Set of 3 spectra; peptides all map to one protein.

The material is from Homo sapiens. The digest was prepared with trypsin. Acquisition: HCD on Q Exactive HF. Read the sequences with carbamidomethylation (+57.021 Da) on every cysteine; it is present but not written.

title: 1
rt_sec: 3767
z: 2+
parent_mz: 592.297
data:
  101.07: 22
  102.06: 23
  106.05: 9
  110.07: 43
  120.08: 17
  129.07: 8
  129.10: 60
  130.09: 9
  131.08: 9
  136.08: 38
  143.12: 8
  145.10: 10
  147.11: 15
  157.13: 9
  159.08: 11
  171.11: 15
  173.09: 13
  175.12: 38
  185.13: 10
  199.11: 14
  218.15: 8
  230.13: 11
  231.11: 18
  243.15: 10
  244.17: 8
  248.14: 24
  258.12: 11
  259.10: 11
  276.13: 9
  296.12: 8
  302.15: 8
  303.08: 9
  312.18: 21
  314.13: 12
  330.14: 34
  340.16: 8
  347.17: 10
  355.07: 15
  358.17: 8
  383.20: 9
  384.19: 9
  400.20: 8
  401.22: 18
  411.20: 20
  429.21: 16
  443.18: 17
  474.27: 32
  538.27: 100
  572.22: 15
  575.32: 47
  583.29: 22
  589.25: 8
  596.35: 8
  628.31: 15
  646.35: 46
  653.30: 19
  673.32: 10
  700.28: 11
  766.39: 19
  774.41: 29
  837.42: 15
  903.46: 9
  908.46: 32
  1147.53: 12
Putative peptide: QFAALDPEHR
Confidence: 99%
Assigned peaks:
* 101.07 = a(1)
* 102.06 = immonium E
* 110.07 = immonium H
* 120.08 = immonium F
* 157.13 = int(AL-CO)
* 175.12 = y(1)
* 185.13 = int(AL)
* 248.14 = a(2)
* 258.12 = b(2)-H2O
* 259.10 = b(2)-NH3
* 276.13 = b(2)
* 312.18 = y(2)
* 330.14 = b(3)-NH3
* 347.17 = b(3)
* 400.20 = b(4)-H2O
* 538.27 = y(4)
* 583.29 = p-H2O 2+
* 628.31 = b(6)-H2O
* 653.30 = y(5)
* 766.39 = y(6)
* 837.42 = y(7)
* 908.46 = y(8)

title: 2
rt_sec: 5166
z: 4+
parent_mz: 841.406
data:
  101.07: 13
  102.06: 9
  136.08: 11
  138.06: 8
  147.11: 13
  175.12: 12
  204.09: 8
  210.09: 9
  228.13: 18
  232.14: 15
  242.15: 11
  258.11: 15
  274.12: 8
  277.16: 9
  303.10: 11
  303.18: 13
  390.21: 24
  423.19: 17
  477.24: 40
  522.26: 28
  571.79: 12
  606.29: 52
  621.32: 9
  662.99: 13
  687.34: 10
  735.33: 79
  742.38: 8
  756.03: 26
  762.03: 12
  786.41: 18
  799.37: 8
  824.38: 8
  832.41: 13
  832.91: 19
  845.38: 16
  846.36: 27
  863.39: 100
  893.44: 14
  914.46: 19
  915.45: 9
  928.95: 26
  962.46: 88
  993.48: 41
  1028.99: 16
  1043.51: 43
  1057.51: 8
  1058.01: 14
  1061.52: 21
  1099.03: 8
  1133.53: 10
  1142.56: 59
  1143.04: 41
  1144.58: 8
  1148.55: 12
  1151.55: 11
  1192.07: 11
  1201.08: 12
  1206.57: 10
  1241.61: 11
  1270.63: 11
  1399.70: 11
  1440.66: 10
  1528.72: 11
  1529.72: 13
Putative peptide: RGTVEGSVQEVQEEKEAEAGTSVVQEESSAGR
Confidence: 99%
Assigned peaks:
* 101.07 = immonium Q
* 102.06 = immonium E
* 175.12 = y(1)
* 228.13 = int(VQ)
* 232.14 = y(2)
* 258.11 = int(QE)
* 303.18 = y(3)
* 390.21 = y(4)
* 423.19 = y(8)-H2O 2+
* 477.24 = y(5)
* 522.26 = b(10) 2+
* 571.79 = b(11) 2+
* 606.29 = y(6)
* 687.34 = b(7)
* 735.33 = y(7)
* 786.41 = b(8)
* 845.38 = y(8)-H2O
* 846.36 = y(8)-NH3
* 863.39 = y(8)
* 893.44 = b(16) 2+
* 914.46 = b(9)
* 928.95 = b(17) 2+
* 962.46 = y(9)
* 993.48 = b(18) 2+
* 1028.99 = b(19) 2+
* 1043.51 = b(10)
* 1057.51 = b(20) 2+
* 1058.01 = b(20) 2+ M+1
* 1061.52 = y(10)
* 1099.03 = b(21)-H2O 2+
* 1143.04 = b(22)-NH3 2+
* 1148.55 = y(11)
* 1151.55 = b(22) 2+
* 1192.07 = b(23)-H2O 2+
* 1201.08 = b(23) 2+
* 1241.61 = b(24)-H2O 2+
* 1270.63 = b(12)
* 1528.72 = b(14)
* 1529.72 = b(14) M+1

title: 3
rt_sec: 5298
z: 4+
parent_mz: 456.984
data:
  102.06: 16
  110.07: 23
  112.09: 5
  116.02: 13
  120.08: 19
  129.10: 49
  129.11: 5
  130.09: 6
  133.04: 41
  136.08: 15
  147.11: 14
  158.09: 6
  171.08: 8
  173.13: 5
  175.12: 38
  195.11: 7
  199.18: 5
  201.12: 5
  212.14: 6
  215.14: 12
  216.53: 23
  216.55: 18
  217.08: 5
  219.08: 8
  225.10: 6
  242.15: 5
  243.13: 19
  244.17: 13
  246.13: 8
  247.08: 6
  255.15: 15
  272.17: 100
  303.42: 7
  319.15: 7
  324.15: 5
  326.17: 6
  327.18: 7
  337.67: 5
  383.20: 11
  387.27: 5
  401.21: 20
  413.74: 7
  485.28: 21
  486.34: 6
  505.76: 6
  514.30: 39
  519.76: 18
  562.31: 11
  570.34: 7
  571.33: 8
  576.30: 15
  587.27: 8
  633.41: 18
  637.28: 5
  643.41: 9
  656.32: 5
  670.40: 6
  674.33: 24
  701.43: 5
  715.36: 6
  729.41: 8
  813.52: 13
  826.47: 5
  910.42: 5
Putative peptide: KLDDDKPPEICLEPR
Confidence: 99%
Assigned peaks:
* 102.06 = immonium E
* 112.09 = immonium R-NH3
* 129.11 = immonium R
* 133.04 = immonium C(cam)
* 158.09 = y(1)-NH3
* 175.12 = y(1)
* 255.15 = y(2)-NH3
* 272.17 = y(2)
* 324.15 = int(PPE)
* 337.67 = y(5) 2+
* 383.20 = y(3)-H2O
* 401.21 = y(3)
* 514.30 = y(4)
* 519.76 = b(9) 2+
* 576.30 = b(10) 2+
* 587.27 = b(5)
* 656.32 = b(11) 2+
* 674.33 = y(5)
* 715.36 = b(6)

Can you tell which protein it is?
PHD finger protein 24 (PHF24, Q9UPV7).

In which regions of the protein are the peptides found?
RGTVEGSVQEVQEEKEAEAGTSVVQEESSAGR (45-76), KLDDDKPPEICLEPR (110-124), QFAALDPEHR (251-260).

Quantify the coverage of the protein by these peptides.
14% coverage, from 57 of 400 residues.